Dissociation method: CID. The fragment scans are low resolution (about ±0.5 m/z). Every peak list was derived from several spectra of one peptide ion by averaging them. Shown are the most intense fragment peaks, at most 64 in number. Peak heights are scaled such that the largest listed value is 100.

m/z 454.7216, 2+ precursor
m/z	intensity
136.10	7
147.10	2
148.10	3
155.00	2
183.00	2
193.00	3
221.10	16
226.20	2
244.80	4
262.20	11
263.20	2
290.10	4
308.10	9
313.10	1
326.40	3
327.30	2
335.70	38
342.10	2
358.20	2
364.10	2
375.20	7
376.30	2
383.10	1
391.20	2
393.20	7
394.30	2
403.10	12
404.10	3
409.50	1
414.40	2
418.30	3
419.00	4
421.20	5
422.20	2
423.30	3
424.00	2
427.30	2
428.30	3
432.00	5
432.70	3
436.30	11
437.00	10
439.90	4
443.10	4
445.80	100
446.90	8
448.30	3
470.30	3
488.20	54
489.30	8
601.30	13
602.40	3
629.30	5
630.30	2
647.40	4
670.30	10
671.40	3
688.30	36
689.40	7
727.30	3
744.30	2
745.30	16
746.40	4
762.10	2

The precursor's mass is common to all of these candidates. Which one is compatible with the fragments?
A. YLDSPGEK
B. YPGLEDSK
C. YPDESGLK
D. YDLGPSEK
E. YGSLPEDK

E, peptide YGSLPEDK.

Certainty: very strong
Ions assigned:
| m/z | ion |
|---|---|
| 147.10 | y1 |
| 262.20 | y2 |
| 391.20 | y3 |
| 488.20 | y4 |
| 601.30 | y5 |
| 688.30 | y6 |
| 745.30 | y7 |
| 221.10 | b2 |
| 308.10 | b3 |
| 421.20 | b4 |
| 647.40 | b6 |
| 470.30 | y4-H2O |
| 670.30 | y6-H2O |
| 335.70 | y6-H2O^2+ |
| 727.30 | y7-H2O |
| 290.10 | b3-H2O |
| 403.10 | b4-H2O |
| 629.30 | b6-H2O |
| 744.30 | b7-H2O |
| 193.00 | a2 |
| 393.20 | a4 |
| 445.80 | p-H2O^2+ |
| 404.10 | b4-H2O isotope |
| 422.20 | b4 isotope |
| 489.30 | y4 isotope |
| 602.40 | y5 isotope |
| 630.30 | b6-H2O isotope |
| 689.40 | y6 isotope |
| 746.40 | y7 isotope |